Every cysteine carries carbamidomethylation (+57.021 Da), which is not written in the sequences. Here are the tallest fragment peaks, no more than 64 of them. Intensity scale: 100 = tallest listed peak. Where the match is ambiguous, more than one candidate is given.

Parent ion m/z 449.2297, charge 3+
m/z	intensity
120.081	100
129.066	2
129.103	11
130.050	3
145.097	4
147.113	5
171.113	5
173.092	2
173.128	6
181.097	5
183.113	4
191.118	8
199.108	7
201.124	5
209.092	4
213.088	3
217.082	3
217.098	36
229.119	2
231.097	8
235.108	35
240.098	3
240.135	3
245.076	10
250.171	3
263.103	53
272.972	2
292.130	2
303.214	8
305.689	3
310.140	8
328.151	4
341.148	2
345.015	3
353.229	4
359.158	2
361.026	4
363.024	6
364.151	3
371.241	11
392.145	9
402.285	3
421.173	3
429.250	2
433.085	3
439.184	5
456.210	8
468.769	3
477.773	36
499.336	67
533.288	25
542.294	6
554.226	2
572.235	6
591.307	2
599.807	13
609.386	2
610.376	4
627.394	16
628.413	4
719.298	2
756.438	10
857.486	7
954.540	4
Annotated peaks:
120.08  imm. F
129.10  y(1)-H2O
147.11  y(1)
171.11  internal-PT-CO
181.10  internal-PT-H2O
199.11  internal-PT
213.09  internal-TE-H2O
217.08  internal-DE-CO
231.10  internal-TE
235.11  a(2)
245.08  internal-DE
250.17  y(4)^2
263.10  b(2)
303.21  y(2)
305.69  y(5)-NH3^2
310.14  internal-EPT-H2O
328.15  internal-EPT
341.15  internal-TEQ-H2O
353.23  internal-PVR
359.16  internal-TEQ
364.15  a(3)
392.15  b(3)
402.29  y(3)
429.25  y(7)^2
456.21  internal-PTEQ
468.77  y(8)-H2O^2
477.77  y(8)^2
499.34  y(4)
533.29  y(9)-H2O^2
542.29  y(9)^2
572.24  b(5)-H2O
599.81  y(10)^2
627.39  y(5)
756.44  y(6)
857.49  y(7)
954.54  y(8)
Shortlist:
* FDEPTEQPVRK	99%
Mods: none
Elemental formula: C59H92N16O20
Calculated monoisotopic mass: 1344.6674 Da
Share of listed intensity explained: 78%
Neutral mass: 1344.667 Da
Residues the ladder does not order: none

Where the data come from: Material from Homo sapiens was analysed. MS/MS fragmentation: HCD.